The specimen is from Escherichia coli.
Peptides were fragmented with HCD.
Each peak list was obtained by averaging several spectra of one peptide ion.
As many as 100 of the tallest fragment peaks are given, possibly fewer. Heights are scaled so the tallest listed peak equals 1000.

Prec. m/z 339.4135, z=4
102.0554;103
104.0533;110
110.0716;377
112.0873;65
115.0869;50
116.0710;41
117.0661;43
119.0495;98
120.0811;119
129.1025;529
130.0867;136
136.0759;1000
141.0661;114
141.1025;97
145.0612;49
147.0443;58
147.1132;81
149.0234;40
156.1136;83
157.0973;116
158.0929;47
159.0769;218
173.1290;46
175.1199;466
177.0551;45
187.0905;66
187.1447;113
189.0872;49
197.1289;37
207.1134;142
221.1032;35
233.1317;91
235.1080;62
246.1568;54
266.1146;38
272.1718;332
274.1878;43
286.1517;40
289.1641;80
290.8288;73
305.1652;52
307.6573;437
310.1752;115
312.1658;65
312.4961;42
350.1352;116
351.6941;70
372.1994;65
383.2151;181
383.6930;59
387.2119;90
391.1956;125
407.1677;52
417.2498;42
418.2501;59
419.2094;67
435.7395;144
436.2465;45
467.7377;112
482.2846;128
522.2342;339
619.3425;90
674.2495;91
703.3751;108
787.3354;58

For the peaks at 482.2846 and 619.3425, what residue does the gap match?
Observed difference: 137.0579. Matching residue: histidine (H). Residue mass: 137.0589.

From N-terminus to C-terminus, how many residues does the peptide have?
Residues: 12.

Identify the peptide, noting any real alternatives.
YADAPAM[Oxidation]HVAHR
Reliability: high

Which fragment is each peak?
{"104.0533": "Imm-M", "110.0716": "Imm-H", "112.0873": "Imm-R-17", "136.0759": "Imm-Y", "158.0929": "y_1-17", "175.1199": "y_1", "233.1317": "y_4-17^2+", "235.1080": "b_2", "310.1752": "y_5^2+", "350.1352": "b_3", "351.6941": "y_6-64^2+", "383.2151": "y_3", "383.6930": "y_6^2+", "387.2119": "y_7-64^2+", "419.2094": "y_7^2+", "435.7395": "y_8-64^2+", "436.2465": "y_8-64^2+ 13C", "467.7377": "y_8^2+", "482.2846": "y_4", "522.2342": "b_10^2+", "619.3425": "y_5"}

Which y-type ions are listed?
y1, y3, y4, y5, y6, y7 and y8.

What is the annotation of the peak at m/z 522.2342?
For m/z 522.2342, the assignment is b_10^2+: the first 10 residues (YADAPAMHVA), charge 2+.

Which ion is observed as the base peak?
Assignment for m/z 136.0759: Imm-Y, i.e. the immonium ion of tyrosine.

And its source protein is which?
Formate-dependent phosphoribosylglycinamide formyltransferase (purT, P33221), residues 44 to 55.